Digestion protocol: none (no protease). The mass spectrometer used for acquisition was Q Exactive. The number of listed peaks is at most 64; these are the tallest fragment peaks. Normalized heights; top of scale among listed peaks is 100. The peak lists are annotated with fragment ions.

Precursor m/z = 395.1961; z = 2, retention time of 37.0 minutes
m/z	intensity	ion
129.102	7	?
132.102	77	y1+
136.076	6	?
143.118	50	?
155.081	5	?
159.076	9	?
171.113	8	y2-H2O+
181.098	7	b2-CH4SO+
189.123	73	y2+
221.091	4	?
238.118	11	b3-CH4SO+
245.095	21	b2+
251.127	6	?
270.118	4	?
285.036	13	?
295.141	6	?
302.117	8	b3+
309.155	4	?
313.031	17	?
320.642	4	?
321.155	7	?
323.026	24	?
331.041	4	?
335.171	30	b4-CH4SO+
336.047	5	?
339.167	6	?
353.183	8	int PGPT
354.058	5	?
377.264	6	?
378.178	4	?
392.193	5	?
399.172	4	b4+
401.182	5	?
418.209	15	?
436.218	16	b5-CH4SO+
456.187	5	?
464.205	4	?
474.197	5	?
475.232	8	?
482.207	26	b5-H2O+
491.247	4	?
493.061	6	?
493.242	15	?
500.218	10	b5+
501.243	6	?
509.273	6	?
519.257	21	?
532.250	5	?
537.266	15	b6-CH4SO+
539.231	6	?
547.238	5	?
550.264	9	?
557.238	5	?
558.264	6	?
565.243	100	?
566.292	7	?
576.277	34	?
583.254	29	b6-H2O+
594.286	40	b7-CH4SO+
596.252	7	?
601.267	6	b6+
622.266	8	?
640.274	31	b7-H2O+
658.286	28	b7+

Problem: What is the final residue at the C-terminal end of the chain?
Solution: Leucine or isoleucine (L/I).

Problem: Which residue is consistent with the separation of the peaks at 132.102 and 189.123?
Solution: The spacing of 57.021 matches glycine (G), whose residue mass is 57.021.

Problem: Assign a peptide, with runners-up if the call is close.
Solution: M[+15.9949]PGPTTGL
Est. probability: 98%